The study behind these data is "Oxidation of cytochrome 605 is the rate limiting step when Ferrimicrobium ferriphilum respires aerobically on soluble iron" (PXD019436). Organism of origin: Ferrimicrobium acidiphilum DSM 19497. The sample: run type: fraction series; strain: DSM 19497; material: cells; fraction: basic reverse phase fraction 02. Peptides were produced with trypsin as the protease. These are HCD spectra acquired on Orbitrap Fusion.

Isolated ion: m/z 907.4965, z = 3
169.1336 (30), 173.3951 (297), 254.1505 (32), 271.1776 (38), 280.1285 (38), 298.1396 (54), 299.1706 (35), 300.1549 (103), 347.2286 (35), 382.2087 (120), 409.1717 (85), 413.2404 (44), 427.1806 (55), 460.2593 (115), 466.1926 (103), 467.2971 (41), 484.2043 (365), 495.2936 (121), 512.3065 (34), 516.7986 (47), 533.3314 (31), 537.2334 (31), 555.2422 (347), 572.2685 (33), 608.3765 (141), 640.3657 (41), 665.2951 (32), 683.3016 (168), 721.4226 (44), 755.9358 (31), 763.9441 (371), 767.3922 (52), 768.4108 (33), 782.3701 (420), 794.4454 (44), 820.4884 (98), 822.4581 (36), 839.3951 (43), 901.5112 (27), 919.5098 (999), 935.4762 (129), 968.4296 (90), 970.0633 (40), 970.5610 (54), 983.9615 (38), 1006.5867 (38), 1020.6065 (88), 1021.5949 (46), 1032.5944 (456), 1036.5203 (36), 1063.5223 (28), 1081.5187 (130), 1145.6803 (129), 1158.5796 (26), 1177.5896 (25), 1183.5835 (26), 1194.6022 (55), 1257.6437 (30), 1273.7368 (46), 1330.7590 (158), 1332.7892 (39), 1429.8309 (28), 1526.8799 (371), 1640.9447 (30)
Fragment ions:
y3+ +SLK: 347.2286
y5+ +SV: 533.3314
y8+ +TST: 822.4581
y9+ +P: 919.5098
y9++: 460.2593
y10+ +L: 1032.5944
y10++: 516.7986
y11+ +I: 1145.6803
y12+ +Q: 1273.7368
y13+ +G: 1330.7590
y14+ +V: 1429.8309
y15+ +P: 1526.8799
y15++: 763.9441
y16++ +L: 820.4884
y19++ +GEL: 970.0633
b3+ +IN(-17.03)S: 298.1396
b4+ +E: 427.1806
b5+ +G: 484.2043
b6+ +A: 555.2422
b7+ +Q: 683.3016
b8+ +V: 782.3701
b9+ +G: 839.3951
b10+ +E: 968.4296
b11+ +L: 1081.5187
b12+ +L: 1194.6022
b3-H2O+: 280.1285
b4-H2O+: 409.1717
b5-H2O+: 466.1926
b6-H2O+: 537.2334
b7-H2O+: 665.2951
int PVG: 254.1505
int AQV: 299.1706
int GEL: 300.1549
int PVGQ: 382.2087
int GELL: 413.2404
int PVGQI: 495.2936
int PVGQIL: 608.3765
y19++ isotope: 970.5610
Best match: IN(-17.03)SEGAQVGELLPVGQILPTSTSVSLK, probability 0.70
Measured neutral mass: 2719.468 Da